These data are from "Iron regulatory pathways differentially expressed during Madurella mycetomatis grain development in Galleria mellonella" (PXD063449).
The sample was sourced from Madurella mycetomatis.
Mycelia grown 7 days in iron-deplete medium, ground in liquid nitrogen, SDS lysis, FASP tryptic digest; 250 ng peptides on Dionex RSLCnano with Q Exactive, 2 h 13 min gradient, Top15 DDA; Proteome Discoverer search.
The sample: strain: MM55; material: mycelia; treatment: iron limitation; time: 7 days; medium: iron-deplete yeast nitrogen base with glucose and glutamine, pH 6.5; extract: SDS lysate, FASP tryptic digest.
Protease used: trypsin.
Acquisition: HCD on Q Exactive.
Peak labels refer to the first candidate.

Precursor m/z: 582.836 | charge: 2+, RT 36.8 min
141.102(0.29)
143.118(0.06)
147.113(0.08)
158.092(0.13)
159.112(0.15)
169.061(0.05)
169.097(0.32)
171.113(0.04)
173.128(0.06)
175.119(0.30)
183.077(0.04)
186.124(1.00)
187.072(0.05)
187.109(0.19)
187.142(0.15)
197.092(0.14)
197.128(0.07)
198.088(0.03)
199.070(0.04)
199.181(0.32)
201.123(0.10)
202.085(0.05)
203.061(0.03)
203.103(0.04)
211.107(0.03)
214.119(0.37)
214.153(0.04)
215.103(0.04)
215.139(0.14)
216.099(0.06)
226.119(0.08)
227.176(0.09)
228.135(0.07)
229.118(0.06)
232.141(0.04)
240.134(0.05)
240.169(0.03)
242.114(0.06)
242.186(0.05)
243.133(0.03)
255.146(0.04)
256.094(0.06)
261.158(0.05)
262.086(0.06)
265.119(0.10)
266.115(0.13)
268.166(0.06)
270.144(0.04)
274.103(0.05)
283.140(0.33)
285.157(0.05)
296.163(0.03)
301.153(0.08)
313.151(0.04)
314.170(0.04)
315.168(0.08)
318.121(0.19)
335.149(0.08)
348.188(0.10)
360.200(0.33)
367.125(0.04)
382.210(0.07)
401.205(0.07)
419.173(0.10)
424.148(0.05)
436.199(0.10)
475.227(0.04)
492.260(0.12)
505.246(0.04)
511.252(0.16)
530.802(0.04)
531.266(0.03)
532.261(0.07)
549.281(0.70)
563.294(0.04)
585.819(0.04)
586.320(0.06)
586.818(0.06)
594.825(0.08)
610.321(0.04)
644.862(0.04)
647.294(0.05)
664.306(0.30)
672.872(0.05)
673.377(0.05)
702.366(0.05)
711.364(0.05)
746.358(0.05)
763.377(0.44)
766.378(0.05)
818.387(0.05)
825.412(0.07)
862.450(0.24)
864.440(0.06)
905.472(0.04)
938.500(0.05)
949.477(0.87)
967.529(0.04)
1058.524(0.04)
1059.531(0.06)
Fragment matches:
147.113,y_1+
261.158,y_2+
348.188,y_3+
511.252,y_4+
610.321,y_5+
711.364,y_6+
825.412,y_7+
938.500,y_8+
227.176,b_2+
199.181,a_2+
Top hit: LIINTVYSNK
Probability: 90%
Theoretical neutral mass: 1163.6550 Da
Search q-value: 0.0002
Protein match: Heat shock protein 90 (MMYC01_207924, A0A175VT02)
Position in protein: 17-26
Termini: one end was not made by the enzyme
Stretches of unproven order: none